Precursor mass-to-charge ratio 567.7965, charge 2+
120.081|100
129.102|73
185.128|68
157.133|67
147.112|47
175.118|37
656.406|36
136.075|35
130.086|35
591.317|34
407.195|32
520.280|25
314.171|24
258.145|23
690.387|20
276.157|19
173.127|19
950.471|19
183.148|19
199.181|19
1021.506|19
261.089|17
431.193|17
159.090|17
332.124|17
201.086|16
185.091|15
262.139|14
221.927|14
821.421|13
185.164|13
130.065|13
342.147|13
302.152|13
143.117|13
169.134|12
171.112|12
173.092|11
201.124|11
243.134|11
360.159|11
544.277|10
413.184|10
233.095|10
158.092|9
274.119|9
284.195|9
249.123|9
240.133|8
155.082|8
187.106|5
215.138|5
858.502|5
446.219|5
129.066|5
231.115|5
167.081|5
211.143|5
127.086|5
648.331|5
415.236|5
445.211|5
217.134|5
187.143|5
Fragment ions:
ion	m/z
y1 +K	147.11
y2 +E	276.16
y3 +M	407.20
y4 +L	520.28
y5 +A	591.32
y6 +V	690.39
y7 +M	821.42
y8 +E	950.47
y9 +A	1021.51
b2 +IA	185.13
b3 +E	314.17
b4 +M	445.21
b5 +V	544.28
y1-18	129.10
y1-17	130.09
y2-18	258.15
a2	157.13
int(VAL)	284.20
int(MVA)	302.15
int(AEM)	332.12
int(EMV-18)	342.15
int(EMV)	360.16
int(MVAL)	415.24
int(AEMV)	431.19
Hits:
  IAEMVALMEK - 99%
Formula: C49H87N11O15S2 | Theoretical neutral mass: 1133.5825 Da | Precursor error: -3.5 ppm | Intensity explained: 52% | Source protein: Synaptonemal complex protein 1 (Sycp1, Q62209) | Position in protein: 725-734

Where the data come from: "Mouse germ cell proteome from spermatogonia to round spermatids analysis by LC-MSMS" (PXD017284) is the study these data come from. Biological source: Mus musculus. Proteomic profiling of mouse male germ cells isolated at nine sub-stages of spermatogenesis, from spermatogonia through meiosis to round spermatids. Each sample's peptides were split into five high-pH fractions and each fraction was analysed three times. Sample conditions: material: male germ cells; fraction: fraction 3. Enzyme used for proteolysis: trypsin. Fragmentation was carried out by HCD, with Q Exactive HF as the instrument.